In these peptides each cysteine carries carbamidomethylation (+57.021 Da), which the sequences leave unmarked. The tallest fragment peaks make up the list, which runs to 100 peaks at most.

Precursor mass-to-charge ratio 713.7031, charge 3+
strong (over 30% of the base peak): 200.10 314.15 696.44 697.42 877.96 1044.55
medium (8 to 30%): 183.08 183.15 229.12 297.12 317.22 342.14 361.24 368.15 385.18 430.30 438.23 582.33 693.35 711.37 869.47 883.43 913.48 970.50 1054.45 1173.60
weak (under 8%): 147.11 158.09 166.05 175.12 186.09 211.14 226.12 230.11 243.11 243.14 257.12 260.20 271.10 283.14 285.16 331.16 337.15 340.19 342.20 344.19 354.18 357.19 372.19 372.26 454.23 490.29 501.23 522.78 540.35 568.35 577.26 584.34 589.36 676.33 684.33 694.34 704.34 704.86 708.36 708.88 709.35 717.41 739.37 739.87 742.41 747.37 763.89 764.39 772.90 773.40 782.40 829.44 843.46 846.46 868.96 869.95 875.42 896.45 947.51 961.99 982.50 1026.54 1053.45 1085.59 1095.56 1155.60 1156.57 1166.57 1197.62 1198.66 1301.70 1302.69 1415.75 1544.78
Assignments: 147.11 y1, 260.20 y2, 361.24 y3, 490.29 y4, 589.36 y5, 717.41 y6, 846.46 y7, 947.51 y8, 1044.55 y9, 522.78 y9++, 1173.60 y10, 1301.70 y11, 1415.75 y12, 1544.78 y13, 772.90 y13++, 829.44 y14++, 877.96 y15++, 913.48 y16++, 970.50 y17++, 200.10 b2, 314.15 b3, 385.18 b4, 1026.54 y9-H2O, 1155.60 y10-H2O, 1156.57 y10-NH3, 763.89 y13-H2O++, 868.96 y15-H2O++, 961.99 y17-NH3++, 183.08 b2-NH3, 297.12 b3-NH3, 368.15 b4-NH3, 357.19 a4, 158.09 internal NA-CO, 183.15 internal PI-CO, 186.09 internal NA, 211.14 internal PI, 229.12 internal VE, 243.11 internal QN, 243.14 internal NK, 283.14 internal NAP, 354.18 internal ENK-H2O, 372.19 internal ENK, 454.23 internal PIEN, 501.23 internal ENKE, 582.33 internal PIENK, 711.37 internal PIENKE, 764.39 y13-H2O++ M+1
Proposed peptide: AQNAPIENKEPTEQVETIK [almost certain]
Modified residues: none
Formula: C91H151N25O34
Precursor error: +0.9 ppm
Backbone bonds with an ion: 17 of 18
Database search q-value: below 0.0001
Order not fixed by the main ion series: A1-Q2

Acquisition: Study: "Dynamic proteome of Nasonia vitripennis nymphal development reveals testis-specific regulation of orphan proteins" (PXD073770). The sample derives from Nasonia vitripennis. Protein cleavage by trypsin. Spectra from Q Exactive HF.